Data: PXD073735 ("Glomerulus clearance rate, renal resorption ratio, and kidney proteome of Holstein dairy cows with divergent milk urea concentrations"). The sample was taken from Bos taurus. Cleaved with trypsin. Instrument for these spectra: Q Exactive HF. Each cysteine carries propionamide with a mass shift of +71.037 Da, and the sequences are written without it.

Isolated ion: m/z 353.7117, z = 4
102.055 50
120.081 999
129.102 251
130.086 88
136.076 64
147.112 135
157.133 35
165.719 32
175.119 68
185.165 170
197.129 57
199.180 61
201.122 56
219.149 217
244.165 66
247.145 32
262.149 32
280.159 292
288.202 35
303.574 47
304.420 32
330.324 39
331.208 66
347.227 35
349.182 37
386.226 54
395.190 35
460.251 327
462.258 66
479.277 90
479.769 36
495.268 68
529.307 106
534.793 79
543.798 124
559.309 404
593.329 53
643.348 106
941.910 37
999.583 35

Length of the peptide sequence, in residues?
12 residues in total.

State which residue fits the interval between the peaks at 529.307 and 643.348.
The difference is 114.041, which corresponds to asparagine (N), residue mass 114.043.

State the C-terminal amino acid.
K (lysine).

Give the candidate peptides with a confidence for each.
ILVESVKNPERK
Match probability: 0.99
Runners-up: none

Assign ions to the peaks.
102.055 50 imm(E)
120.081 999 ?
129.102 251 y1-H2O
130.086 88 y1-NH3
136.076 64 ?
147.112 135 y1
157.133 35 ?
165.719 32 ?
175.119 68 ?
185.165 170 ?
197.129 57 ?
199.180 61 a2
201.122 56 ?
219.149 217 ?
244.165 66 ?
247.145 32 ?
262.149 32 ?
280.159 292 ?
288.202 35 ?
303.574 47 ?
304.420 32 ?
330.324 39 ?
331.208 66 ?
347.227 35 ?
349.182 37 ?
386.226 54 y6 2+
395.190 35 ?
460.251 327 ?
462.258 66 ?
479.277 90 y8 2+
479.769 36 ?
495.268 68 ?
529.307 106 y4
534.793 79 y9-H2O 2+
543.798 124 y9 2+
559.309 404 ?
593.329 53 y10 2+
643.348 106 y5
941.910 37 ?
999.583 35 ?